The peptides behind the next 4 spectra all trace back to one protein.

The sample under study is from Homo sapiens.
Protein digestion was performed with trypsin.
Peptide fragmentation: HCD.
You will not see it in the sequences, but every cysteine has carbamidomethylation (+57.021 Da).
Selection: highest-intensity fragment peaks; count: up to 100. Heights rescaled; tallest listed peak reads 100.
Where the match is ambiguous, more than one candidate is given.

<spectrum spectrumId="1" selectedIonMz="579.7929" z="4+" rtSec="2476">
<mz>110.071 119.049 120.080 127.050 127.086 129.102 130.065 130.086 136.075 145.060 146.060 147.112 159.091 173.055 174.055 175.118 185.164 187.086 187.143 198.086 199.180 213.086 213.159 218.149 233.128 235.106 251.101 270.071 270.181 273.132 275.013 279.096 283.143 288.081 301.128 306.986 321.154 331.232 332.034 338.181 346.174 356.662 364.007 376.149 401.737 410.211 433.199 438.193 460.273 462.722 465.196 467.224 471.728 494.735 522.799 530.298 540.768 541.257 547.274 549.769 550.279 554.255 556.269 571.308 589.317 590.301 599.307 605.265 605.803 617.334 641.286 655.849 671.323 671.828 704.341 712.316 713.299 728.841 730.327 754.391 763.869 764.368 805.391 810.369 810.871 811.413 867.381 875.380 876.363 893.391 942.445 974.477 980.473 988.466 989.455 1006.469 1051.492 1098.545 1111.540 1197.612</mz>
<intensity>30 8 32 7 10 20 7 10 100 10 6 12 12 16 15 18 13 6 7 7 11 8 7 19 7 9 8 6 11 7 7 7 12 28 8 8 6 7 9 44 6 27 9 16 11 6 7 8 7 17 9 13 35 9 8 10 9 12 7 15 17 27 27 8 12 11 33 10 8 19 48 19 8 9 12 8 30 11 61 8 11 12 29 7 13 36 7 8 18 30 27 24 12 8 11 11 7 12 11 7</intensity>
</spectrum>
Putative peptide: QARAMGDYLIVGVHTDEEIAK
Match confidence: 0.99
Annotation:
| m/z | ion |
|---|---|
| 110.071 | Imm-H |
| 129.102 | y1-H2O |
| 130.086 | y1-NH3 |
| 136.075 | Imm-Y |
| 145.060 | int(GD-CO) |
| 147.112 | y1 |
| 173.055 | int(GD) |
| 185.164 | int(IV-CO) |
| 213.159 | int(IV) |
| 218.149 | y2 |
| 251.101 | int(DY-CO) |
| 270.181 | int(IVG) |
| 279.096 | int(DY) |
| 331.232 | y3 |
| 338.181 | int(VHT) |
| 356.662 | b7-H2O(2+) |
| 410.211 | b4-NH3 |
| 438.193 | b8-H2O(2+) |
| 460.273 | y4 |
| 462.722 | y8-H2O(2+) |
| 471.728 | y8(2+) |
| 494.735 | b9-H2O(2+) |
| 540.768 | y10-H2O(2+) |
| 541.257 | b5-NH3 |
| 549.769 | y10(2+) |
| 571.308 | y5-H2O |
| 589.317 | y5 |
| 590.301 | y11-H2O(2+) |
| 599.307 | y11(2+) |
| 655.849 | y12(2+) |
| 704.341 | y6 |
| 712.316 | b7-H2O |
| 713.299 | b7-NH3 |
| 730.327 | b7 |
| 805.391 | y7 |
| 875.380 | b8-H2O |
| 876.363 | b8-NH3 |
| 893.391 | b8 |
| 942.445 | y8 |
| 988.466 | b9-H2O |
| 989.455 | b9-NH3 |
| 1006.469 | b9 |
| 1098.545 | y10 |
| 1197.612 | y11 |

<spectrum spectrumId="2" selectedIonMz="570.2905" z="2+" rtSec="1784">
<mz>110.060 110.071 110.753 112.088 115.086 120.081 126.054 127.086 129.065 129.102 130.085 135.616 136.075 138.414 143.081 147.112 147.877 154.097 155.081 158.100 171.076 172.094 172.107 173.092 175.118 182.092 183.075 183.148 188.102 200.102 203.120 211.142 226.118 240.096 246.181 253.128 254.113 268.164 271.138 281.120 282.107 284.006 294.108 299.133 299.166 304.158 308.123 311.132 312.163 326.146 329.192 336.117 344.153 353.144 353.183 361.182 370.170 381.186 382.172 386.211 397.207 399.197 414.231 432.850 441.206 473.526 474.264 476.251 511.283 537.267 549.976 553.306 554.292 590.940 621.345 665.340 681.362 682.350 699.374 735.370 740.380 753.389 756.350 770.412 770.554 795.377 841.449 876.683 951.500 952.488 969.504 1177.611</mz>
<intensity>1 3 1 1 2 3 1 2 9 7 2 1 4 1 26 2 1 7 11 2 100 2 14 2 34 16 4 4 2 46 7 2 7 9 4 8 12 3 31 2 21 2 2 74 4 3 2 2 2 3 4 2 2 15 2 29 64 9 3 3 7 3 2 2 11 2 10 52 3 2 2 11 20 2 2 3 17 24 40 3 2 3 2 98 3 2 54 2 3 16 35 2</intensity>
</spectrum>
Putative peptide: [Acetyl]-QQAAQPLGER
Match confidence: 0.99
Annotation:
| m/z | ion |
|---|---|
| 112.088 | Imm-R-NH3 |
| 143.081 | a1 |
| 171.076 | b1 |
| 172.107 | int(QA-CO) |
| 175.118 | y1 |
| 183.148 | int(PL-CO) |
| 200.102 | int(QA) |
| 211.142 | int(PL) |
| 226.118 | int(QP) |
| 268.164 | int(PLG) |
| 271.138 | a2 |
| 281.120 | b2-H2O |
| 282.107 | b2-NH3 |
| 299.133 | b2 |
| 304.158 | y2 |
| 344.153 | y3-NH3 |
| 353.144 | b3-NH3 |
| 361.182 | y3 |
| 370.170 | b3 |
| 397.207 | int(PLGE) |
| 399.197 | int(QAAQ) |
| 441.206 | b4 |
| 474.264 | y4 |
| 476.251 | y9-H2O(2+) |
| 553.306 | y5-H2O |
| 554.292 | y5-NH3 |
| 681.362 | y6-H2O |
| 682.350 | y6-NH3 |
| 699.374 | y6 |
| 753.389 | y7-NH3 |
| 770.412 | y7 |
| 841.449 | y8 |
| 951.500 | y9-H2O |
| 952.488 | y9-NH3 |
| 969.504 | y9 |

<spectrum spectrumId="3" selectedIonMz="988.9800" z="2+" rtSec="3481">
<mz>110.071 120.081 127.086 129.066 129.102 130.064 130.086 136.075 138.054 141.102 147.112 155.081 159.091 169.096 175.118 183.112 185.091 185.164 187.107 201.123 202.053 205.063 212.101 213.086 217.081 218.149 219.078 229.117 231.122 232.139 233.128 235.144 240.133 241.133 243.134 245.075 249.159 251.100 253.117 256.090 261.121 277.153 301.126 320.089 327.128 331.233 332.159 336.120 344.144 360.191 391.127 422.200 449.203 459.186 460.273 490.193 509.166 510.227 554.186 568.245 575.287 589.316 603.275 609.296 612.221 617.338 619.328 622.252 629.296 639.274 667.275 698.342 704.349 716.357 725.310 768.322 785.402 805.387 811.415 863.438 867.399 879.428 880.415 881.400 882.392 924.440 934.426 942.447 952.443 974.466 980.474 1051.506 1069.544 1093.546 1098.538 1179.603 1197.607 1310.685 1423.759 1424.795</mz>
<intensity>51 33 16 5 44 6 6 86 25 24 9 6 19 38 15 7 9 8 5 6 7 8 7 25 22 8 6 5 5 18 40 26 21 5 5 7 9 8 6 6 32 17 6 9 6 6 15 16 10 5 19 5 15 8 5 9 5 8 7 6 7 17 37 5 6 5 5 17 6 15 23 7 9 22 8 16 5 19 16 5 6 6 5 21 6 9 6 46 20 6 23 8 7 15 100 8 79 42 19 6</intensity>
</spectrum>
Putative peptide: AM[Oxidation]GDYLIVGVHTDEEIAK
Match confidence: 0.99
Annotation:
| m/z | ion |
|---|---|
| 110.071 | Imm-H |
| 129.102 | y1-H2O |
| 130.086 | y1-NH3 |
| 136.075 | Imm-Y |
| 147.112 | y1 |
| 155.081 | b2-CH4SO |
| 201.123 | y2-NH3 |
| 212.101 | b3-CH4SO |
| 218.149 | y2 |
| 219.078 | b2 |
| 320.089 | int(M[Oxidation]GD) |
| 327.128 | b4-CH4SO |
| 331.233 | y3 |
| 336.120 | int(GDY) |
| 391.127 | b4 |
| 449.203 | int(GDYL) |
| 460.273 | y4 |
| 490.193 | b5-CH4SO |
| 554.186 | b5 |
| 589.316 | y5 |
| 603.275 | b6-CH4SO |
| 639.274 | a6 |
| 667.275 | b6 |
| 704.349 | y6 |
| 716.357 | b7-CH4SO |
| 785.402 | y14-NH3(2+) |
| 805.387 | y7 |
| 879.428 | b8 |
| 880.415 | b16(2+) |
| 924.440 | y8-H2O |
| 942.447 | y8 |
| 980.474 | precursor-NH3(2+) |
| 1098.538 | y10 |
| 1179.603 | y11-H2O |
| 1197.607 | y11 |
| 1310.685 | y12 |
| 1423.759 | y13 |

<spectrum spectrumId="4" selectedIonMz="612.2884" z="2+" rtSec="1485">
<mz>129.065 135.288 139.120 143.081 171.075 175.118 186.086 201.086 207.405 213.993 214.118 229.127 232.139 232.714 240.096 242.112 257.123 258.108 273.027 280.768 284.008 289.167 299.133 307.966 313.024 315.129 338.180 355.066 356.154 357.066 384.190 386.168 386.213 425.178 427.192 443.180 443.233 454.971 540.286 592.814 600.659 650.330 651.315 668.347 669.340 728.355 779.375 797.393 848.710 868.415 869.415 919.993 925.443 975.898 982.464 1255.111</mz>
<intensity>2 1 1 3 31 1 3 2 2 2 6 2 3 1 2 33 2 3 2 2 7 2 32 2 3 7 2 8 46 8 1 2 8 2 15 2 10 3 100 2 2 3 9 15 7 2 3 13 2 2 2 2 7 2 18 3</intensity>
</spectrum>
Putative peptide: [Acetyl]-GAAGGAEQPGPGGR
Match confidence: 0.99
Annotation:
| m/z | ion |
|---|---|
| 129.065 | int(AG) |
| 143.081 | a2 |
| 171.075 | b2 |
| 175.118 | y1 |
| 186.086 | int(AGG) |
| 201.086 | int(AE) |
| 214.118 | a3 |
| 232.139 | y2 |
| 240.096 | int(EQ-H2O) |
| 242.112 | b3 |
| 257.123 | int(AAGG) |
| 258.108 | int(EQ) |
| 299.133 | b4 |
| 315.129 | int(GGAE) |
| 356.154 | b5 |
| 386.168 | int(GAEQ) |
| 386.213 | y4 |
| 427.192 | b6 |
| 443.233 | y5 |
| 540.286 | y6 |
| 651.315 | y7-NH3 |
| 668.347 | y7 |
| 779.375 | y8-H2O |
| 797.393 | y8 |
| 868.415 | y9 |
| 869.415 | y9 iso1 |
| 925.443 | y10 |
| 982.464 | y11 |

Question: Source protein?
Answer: Ethanolamine-phosphate cytidylyltransferase (PCYT2, Q99447).

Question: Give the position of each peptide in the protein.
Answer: GAAGGAEQPGPGGR (7-20), QARAMGDYLIVGVHTDEEIAK (44-64), AMGDYLIVGVHTDEEIAK (47-64), QQAAQPLGER (376-385).

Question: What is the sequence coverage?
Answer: Out of 389 residues, 45; that is 12%.